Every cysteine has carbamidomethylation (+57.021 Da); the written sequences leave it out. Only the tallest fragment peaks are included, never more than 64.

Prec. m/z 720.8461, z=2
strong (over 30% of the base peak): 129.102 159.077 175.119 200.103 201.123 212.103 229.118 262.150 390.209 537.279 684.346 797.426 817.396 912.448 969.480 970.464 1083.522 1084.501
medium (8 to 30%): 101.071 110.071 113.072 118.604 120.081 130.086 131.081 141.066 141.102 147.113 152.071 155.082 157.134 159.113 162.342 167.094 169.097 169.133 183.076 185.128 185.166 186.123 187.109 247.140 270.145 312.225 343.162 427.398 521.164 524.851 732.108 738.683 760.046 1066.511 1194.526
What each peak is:
- 175.119: y1 +R
- 262.150: y2 +S
- 390.209: y3 +Q
- 537.279: y4 +F
- 684.346: y5 +F
- 797.426: y6 +I
- 912.448: y7 +D
- 969.480: y8 +G
- 1083.522: y9 +N
- 159.077: b2 +GT
- 141.066: b2-H2O
- 212.103: b3-H2O
- 131.081: a2
- 200.103: internal AQ
- 201.123: internal DI-CO
- 229.118: internal DI
- 101.071: imm(Q)
- 120.081: imm(F)
Candidates:
#1 GTAQNGDIFFQSR: 99%
Modified residues: none
Formula: C62H93N19O21
Calculated monoisotopic mass: 1439.6793 Da
Error: -1.2 ppm
Explained intensity: 53%
Cleavages seen: 10 of 12
From protein: Pyruvate:ferredoxin oxidoreductase (nifJ, E6MEU9)
Residues: 222-234

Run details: The study's record names Anaerostipes caccae and Pseudoramibacter alactolyticus. Recorded for this sample: material: cells; time: mid-exponential phase. Protease for the digest: trypsin. Fragmentation by HCD; spectra measured on Q Exactive.